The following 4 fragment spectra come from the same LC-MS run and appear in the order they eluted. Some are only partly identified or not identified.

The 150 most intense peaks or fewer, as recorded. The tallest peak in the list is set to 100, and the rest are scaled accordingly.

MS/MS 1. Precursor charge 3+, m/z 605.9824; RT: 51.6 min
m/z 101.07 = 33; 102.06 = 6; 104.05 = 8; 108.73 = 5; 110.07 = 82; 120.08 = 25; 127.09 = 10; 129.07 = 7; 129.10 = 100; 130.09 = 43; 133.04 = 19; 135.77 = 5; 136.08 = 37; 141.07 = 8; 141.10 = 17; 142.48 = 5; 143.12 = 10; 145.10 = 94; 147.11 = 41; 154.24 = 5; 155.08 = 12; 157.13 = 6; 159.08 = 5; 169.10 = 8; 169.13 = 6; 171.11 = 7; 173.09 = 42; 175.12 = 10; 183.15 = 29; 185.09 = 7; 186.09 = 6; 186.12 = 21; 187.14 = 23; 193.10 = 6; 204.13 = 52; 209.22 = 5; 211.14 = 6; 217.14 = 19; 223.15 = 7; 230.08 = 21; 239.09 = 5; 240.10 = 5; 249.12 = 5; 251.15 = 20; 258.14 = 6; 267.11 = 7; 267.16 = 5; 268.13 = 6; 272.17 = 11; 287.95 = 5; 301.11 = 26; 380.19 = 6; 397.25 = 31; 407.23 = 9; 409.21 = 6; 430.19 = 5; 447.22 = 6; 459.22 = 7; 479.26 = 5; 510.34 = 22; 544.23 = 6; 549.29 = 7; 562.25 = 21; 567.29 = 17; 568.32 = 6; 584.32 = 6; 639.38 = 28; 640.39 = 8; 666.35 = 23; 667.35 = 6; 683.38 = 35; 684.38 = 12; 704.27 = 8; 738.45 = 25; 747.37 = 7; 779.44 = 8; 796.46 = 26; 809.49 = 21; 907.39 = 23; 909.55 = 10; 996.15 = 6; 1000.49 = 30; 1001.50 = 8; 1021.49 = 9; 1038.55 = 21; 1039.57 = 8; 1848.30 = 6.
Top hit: QGIREVILC[Carbamidomethyl]K[Carbamidomethyl]DQDGK (75%)
Precursor neutral mass: 1814.925 Da
Peak labels: 129.10 y1-H2O+, 204.13 y2+, 130.09 y1-NH3+, 147.11 y1+, 683.38 b6+, 101.07 a1+, 301.11 internal-QDG, 796.46 b7+, 907.39 y7+, 666.35 b6-NH3+, 562.25 y5+, 186.12 y2-H2O+, 133.04 imm C(cam), 567.29 y9++, 684.38 b6+ isotope, 909.55 b8+, 779.44 b7-NH3+, 747.37 y6+, 584.32 b5+, 186.09 b2+, 667.35 b6-NH3+ isotope, 544.23 y5-H2O+, 447.22 y4+, 102.06 imm E, 430.19 y4-NH3+

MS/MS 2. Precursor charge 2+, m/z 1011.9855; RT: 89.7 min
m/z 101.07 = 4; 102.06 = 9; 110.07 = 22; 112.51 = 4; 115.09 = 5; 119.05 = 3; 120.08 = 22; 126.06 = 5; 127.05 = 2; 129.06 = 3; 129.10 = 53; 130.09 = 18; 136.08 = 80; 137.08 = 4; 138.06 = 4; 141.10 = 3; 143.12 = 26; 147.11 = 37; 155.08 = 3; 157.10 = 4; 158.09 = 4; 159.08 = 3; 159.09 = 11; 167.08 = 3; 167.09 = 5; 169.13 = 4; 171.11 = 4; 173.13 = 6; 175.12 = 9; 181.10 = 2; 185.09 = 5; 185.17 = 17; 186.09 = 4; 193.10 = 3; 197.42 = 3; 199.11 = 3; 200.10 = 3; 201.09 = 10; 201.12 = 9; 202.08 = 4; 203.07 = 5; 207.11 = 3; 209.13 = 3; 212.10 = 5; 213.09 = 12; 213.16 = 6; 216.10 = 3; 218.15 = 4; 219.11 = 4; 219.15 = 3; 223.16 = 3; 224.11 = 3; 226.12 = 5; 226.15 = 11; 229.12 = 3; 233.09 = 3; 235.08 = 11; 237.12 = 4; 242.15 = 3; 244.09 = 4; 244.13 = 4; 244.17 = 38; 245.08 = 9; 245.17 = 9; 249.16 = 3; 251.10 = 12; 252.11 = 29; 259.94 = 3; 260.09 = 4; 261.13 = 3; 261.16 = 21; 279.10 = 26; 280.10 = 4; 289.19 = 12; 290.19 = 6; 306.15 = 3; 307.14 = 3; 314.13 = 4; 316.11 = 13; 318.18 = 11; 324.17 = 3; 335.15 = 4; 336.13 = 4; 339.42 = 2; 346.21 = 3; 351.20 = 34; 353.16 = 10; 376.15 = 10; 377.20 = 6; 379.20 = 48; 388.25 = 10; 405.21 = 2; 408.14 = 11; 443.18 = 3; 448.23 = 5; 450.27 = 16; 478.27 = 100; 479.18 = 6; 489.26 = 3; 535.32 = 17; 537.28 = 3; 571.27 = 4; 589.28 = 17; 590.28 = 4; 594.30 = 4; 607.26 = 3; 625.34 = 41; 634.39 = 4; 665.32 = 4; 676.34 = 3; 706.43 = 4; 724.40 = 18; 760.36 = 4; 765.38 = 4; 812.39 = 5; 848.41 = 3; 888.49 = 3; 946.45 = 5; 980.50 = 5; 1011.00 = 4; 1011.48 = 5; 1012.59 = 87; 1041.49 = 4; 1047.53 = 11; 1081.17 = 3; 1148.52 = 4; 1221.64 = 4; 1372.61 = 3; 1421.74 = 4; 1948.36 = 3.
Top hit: YDEAASYIQSKFEDLNK with an M+2 precursor (99%)
Calculated mass: 2019.9426 Da
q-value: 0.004
Precursor neutral mass: 2021.956 Da (M+2 peak)
Peak labels: 136.08 imm Y, 129.10 y1-H2O+, 147.11 y1+, 279.10 b2+, 120.08 imm F, 261.16 y2+, 130.09 y1-NH3+, 316.11 internal-DEA, 251.10 a2+, 408.14 b3+, 102.06 imm E, 479.18 b4+, 980.50 y8+, 101.07 imm Q, 1221.64 y10+, 765.38 y6+, 137.08 imm Y isotope, 244.13 y2-NH3+, 489.26 y4+, 405.21 internal-YIQ

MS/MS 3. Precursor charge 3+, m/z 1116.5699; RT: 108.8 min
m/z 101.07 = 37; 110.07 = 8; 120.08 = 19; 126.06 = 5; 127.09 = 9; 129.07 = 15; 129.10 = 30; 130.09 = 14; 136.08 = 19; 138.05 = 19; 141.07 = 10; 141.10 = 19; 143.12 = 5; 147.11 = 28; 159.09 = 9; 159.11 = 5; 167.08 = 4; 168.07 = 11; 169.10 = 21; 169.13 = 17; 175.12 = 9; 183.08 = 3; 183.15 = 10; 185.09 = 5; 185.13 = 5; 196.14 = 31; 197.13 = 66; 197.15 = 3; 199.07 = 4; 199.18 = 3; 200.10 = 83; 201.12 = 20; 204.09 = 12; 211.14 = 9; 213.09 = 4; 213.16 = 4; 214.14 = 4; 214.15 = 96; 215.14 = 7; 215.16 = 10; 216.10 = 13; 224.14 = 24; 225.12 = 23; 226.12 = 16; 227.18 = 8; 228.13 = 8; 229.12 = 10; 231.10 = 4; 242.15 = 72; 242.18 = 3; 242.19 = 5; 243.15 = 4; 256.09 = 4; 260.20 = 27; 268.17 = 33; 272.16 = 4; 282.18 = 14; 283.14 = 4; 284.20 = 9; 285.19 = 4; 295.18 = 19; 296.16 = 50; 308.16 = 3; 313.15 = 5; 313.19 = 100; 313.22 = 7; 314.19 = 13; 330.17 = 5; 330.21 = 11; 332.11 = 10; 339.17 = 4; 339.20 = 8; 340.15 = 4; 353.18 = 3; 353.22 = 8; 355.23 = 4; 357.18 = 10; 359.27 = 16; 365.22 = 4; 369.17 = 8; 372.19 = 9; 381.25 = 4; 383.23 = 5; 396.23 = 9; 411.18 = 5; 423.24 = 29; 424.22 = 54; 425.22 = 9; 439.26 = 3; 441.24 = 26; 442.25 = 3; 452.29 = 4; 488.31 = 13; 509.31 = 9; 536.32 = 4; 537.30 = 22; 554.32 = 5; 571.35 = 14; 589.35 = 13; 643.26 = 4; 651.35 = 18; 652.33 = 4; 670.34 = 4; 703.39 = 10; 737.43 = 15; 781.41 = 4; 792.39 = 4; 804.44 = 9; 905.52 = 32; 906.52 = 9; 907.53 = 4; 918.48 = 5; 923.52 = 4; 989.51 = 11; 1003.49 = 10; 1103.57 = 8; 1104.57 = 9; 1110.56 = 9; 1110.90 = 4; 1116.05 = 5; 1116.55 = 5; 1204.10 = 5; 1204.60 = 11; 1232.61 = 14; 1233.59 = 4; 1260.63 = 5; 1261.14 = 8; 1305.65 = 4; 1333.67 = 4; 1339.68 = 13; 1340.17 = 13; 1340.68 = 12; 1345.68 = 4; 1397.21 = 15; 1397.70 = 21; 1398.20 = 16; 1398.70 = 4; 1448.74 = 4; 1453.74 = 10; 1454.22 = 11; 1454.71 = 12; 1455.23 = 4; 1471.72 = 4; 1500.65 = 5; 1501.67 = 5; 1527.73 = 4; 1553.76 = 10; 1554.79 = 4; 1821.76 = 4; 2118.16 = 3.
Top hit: QLAQIDGTLSTIEFQREALENANTNTEVLK with an M+1 precursor (90%)
Calculated mass: 3345.7052 Da
Precursor neutral mass: 3346.688 Da (M+1 peak)
Peak labels: 313.19 b3+, 214.15 a2+, 200.10 internal-AQ, 242.15 b2+, 197.13 internal-TL-H2O, 424.22 b4-NH3+, 296.16 b3-NH3+, 101.07 a1+, 129.10 y1-H2O+, 423.24 b4-H2O+, 147.11 y1+, 260.20 y2+, 441.24 b4+, 224.14 b2-H2O+, 225.12 b2-NH3+, 537.30 b5-NH3+, 1397.70 y25++ isotope, 201.12 internal-LS, 120.08 imm F, 295.18 y5++, 651.35 b6-H2O+, 1398.20 y25++ 2nd isotope, 359.27 y3+, 1397.21 y25++, 130.09 y1-NH3+, 571.35 y5-H2O+, 1232.61 y11+, 314.19 b3+ isotope, 1340.17 y24++ isotope, 1339.68 y24++, 589.35 y5+, 488.31 y4+, 216.10 internal-NT, 1340.68 y24++ 2nd isotope, 1204.60 y21++ isotope, 989.51 y9+, 703.39 y6+, 1453.74 y26++, 229.12 internal-ID, 357.18 internal-QID, 215.16 a2+ isotope, 1104.57 y10+ isotope, 425.22 b4-NH3+ isotope, 804.44 y7+, 1110.56 precursor-NH3+++, 1103.57 y10+, 1261.14 y22++ isotope, 215.14 internal-TL, 242.19 y2-H2O+, 185.13 internal-LA, 1260.63 y22++, 918.48 y8+, 1204.10 y21++, 554.32 b5+, 536.32 b5-H2O+, 243.15 b2+ isotope, 272.16 internal-GTL, 1398.70 y25++ 3rd isotope, 213.16 internal-VL, 1110.90 precursor-NH3+++ isotope, 285.19 a3+, 1345.68 y12+, 652.33 b6-NH3+, 231.10 internal-TE, 213.09 internal-TE-H2O, 442.25 b4+ isotope

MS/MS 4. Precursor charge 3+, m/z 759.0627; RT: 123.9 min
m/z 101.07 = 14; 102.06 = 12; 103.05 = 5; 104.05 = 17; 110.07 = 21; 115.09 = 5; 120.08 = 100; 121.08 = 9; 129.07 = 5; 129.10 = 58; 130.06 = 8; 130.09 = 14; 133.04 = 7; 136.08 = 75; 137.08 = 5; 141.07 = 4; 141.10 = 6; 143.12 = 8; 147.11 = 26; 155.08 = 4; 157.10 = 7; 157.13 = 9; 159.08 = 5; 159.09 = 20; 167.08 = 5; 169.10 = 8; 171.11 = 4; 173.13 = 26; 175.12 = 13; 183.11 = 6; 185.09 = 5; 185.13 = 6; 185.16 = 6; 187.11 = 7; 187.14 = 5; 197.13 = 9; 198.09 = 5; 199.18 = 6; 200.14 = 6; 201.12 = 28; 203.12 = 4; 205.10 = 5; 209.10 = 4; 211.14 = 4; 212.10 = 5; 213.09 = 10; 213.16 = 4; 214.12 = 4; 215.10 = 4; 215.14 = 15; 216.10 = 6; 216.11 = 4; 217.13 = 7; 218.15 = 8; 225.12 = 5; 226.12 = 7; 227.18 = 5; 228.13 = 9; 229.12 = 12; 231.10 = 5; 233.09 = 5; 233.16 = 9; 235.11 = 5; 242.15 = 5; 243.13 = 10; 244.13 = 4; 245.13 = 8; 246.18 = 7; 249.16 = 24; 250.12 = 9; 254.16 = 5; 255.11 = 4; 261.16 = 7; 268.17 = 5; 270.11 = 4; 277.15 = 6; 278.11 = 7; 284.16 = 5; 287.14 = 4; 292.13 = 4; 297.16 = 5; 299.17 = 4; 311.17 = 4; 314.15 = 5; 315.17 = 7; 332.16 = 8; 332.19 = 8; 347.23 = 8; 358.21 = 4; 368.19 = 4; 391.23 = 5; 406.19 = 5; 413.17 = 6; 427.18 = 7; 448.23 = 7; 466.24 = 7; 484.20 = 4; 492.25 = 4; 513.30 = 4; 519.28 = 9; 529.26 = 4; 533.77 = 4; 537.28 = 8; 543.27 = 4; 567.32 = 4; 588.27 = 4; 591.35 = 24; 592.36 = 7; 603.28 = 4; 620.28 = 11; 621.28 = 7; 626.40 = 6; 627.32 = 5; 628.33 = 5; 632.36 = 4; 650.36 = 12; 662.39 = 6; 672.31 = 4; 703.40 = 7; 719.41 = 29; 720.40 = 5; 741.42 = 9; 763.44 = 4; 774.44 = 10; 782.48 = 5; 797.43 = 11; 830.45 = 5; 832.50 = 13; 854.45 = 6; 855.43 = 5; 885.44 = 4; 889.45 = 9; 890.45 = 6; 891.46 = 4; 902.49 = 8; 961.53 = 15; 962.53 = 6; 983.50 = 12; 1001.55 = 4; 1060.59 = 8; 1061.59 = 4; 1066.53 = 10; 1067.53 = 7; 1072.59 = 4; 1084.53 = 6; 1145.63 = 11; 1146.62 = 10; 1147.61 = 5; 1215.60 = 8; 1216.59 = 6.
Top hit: PRPDAIFGETMVELGAPFSLK (99%)
Calculated mass: 2274.1718 Da
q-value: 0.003
Precursor neutral mass: 2274.166 Da
Peak labels: 120.08 imm F, 129.10 y1-H2O+, 719.41 y7+, 147.11 y1+, 591.35 y5+, 104.05 imm M, 961.53 y9+, 130.09 y1-NH3+, 832.50 y8+, 650.36 b6+, 102.06 imm E, 983.50 b9+, 797.43 b7+, 1066.53 b10-H2O+, 519.28 b5-H2O+, 121.08 imm F isotope, 1215.60 b11+, 347.23 y3+, 332.16 internal-TMV, 537.28 b5+, 1060.59 y10+, 1067.53 b10-H2O+ isotope, 466.24 b4+, 448.23 b4-H2O+, 592.36 y5+ isotope, 226.12 internal-GAP, 1084.53 b10+, 662.39 y6+, 854.45 b8+, 962.53 y9+ isotope, 1216.59 b11+ isotope, 242.15 internal-LGA, 254.16 b2+, 492.25 b9++, 632.36 b6-H2O+, 533.77 b10-H2O++, 1061.59 y10+ isotope

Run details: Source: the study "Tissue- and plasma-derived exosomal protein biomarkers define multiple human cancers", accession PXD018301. The study covers Homo sapiens and Mus musculus. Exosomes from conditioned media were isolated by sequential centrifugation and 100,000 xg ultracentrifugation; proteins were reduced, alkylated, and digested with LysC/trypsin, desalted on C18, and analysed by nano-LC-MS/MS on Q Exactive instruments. Experimental condition: strain: Pan02 (pancreatic cancer cell line); material: exosomes from cell culture supernatant; extract: sequential ultracentrifugation, tryptic digest. Digestion was done with trypsin. MS2 fragmentation method: HCD.